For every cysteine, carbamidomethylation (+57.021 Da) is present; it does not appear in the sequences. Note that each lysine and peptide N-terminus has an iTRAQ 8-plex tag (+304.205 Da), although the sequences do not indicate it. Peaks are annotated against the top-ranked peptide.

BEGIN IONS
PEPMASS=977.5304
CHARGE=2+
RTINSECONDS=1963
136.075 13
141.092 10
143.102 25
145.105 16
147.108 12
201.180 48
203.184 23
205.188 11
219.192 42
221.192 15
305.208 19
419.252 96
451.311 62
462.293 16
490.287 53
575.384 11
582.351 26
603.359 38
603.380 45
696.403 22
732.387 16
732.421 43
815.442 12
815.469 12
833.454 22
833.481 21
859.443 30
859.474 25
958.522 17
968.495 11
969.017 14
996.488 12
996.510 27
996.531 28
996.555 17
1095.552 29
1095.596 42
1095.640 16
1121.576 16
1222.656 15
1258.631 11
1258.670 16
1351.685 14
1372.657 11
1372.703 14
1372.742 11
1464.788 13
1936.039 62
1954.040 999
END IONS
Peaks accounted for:
451.311  y1
582.351  y2
696.403  y3
859.474  y4
958.522  y5
1121.576  y6
1222.656  y7
1351.685  y8
1464.788  y9
419.252  b1
490.287  b2
603.380  b3
732.421  b4
833.454  b5
996.531  b6
1095.596  b7
1258.670  b8
1372.703  b9
815.469  b5-H2O
462.293  a2
575.384  a3
969.017  precursor-NH3++
136.075  immonium Y
Interpretation: NALETYVYNMK, near certain
Elemental formula: C74[13C]14H140N20[15N]2O25S
Monoisotopic mass: 1953.0491 Da
Mass error: -1.5 ppm
Residues the ladder does not order: none

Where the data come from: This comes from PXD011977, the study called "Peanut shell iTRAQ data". Organism of origin: Arachis hypogaea. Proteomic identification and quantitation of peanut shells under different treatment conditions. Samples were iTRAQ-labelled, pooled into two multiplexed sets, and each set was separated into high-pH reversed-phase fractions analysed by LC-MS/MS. Digest: trypsin. The mass spectrometer was TripleTOF 5600.